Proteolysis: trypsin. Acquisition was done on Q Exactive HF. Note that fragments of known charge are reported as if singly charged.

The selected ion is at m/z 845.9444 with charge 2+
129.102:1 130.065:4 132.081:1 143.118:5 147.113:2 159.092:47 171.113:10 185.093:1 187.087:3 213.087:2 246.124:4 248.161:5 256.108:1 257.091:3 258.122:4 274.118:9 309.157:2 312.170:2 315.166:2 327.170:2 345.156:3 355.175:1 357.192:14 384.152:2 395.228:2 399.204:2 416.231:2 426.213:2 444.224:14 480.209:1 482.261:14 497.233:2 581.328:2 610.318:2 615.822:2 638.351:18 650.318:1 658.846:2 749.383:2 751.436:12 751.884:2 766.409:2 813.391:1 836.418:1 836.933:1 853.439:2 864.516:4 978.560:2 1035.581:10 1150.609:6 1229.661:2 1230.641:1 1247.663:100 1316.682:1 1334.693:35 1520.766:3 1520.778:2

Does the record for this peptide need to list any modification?
No modification to report.

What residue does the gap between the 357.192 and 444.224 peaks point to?
A gap of 87.032 fits serine (S), residue mass 87.032.

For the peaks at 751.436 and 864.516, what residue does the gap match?
Observed difference: 113.080. Matching residue: leucine or isoleucine (L/I). Residue mass: 113.084.

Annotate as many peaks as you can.
y1 at 147.113; y2 at 248.161; y3 at 395.228; y4 at 482.261; y5 at 581.328; y6 at 638.351; y7 at 751.436; y8 at 864.516; y9 at 978.560; y10 at 1035.581; y11 at 1150.609; y12 at 1247.663; y13 at 1334.693; y14 at 1520.778; b2 at 171.113; b3 at 357.192; b4 at 444.224; y1-H2O at 129.102; y12-H2O at 1229.661; y12-NH3 at 1230.641; y12-NH3²⁺ at 615.822; y13-H2O at 1316.682; y13-H2O²⁺ at 658.846; y14-H2O²⁺ at 751.884; b4-H2O at 426.213; a2 at 143.118; a4 at 416.231; precursor-H2O²⁺ at 836.933; int SP at 185.093; int PD at 213.087; int WS-CO at 246.124; int WS-H2O at 256.108; int AW at 258.122; int WS at 274.118; int AWS at 345.156; int PDGN at 384.152; int PDGNL at 497.233; int PDGNLL at 610.318; immonium W at 159.092

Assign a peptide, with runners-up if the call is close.
VAWSPDGNLLGVSFTK
Probability correct: 99%
Not ruled out: none

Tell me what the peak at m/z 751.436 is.
Peak at m/z 751.436, assigned y7: the last 7 residues (LGVSFTK), charge 1+.